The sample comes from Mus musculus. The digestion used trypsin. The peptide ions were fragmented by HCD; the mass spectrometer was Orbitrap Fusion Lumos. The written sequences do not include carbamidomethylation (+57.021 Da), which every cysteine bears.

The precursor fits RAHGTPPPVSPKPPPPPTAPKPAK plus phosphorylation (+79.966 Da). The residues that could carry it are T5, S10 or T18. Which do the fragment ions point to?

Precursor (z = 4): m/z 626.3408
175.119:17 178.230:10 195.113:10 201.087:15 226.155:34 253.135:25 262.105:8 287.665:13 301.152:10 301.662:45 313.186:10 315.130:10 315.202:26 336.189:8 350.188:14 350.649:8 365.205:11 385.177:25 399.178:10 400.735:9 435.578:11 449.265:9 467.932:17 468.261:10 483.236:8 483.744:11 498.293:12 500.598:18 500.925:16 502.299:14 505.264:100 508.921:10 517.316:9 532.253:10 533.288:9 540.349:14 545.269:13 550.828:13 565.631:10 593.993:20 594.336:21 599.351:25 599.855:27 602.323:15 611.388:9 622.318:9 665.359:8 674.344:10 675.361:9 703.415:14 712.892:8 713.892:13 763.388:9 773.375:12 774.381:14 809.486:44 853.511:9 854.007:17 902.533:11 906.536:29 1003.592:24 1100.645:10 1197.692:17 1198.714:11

The signal assigned to b6 2+ at 350.649, b7 2+ at 399.178 and y17 2+ at 853.511 is compatible with T5 and not with S10. The fragment evidence, y12 2+ at 599.351, y8 at 809.486 and y9 at 906.536, agrees with T5 but not with T18. The site turns out to be T5: RAHGT(+79.97)PPPVSPKPPPPPTAPKPAK.

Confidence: 99%
Assignments: {"505.264": "b5-H3PO4", "301.662": "b6-H3PO4 2+", "809.486": "y8", "226.155": "internal PK", "906.536": "y9", "599.855": "y12 2+ iso1", "315.202": "y3", "599.351": "y12 2+", "253.135": "b5-H3PO4 2+", "1003.592": "y10", "1197.692": "y12", "854.007": "y17 2+ iso1", "602.323": "b6-H3PO4", "540.349": "y5", "703.415": "y14-NH3 2+", "350.188": "b7-H3PO4 2+", "502.299": "y10 2+", "550.828": "y11 2+", "365.205": "b3", "399.178": "b7 2+", "1100.645": "y11", "313.186": "internal SPK", "195.113": "internal PP", "853.511": "y17 2+", "517.316": "internal PKPPP", "611.388": "y6", "350.649": "b6 2+"}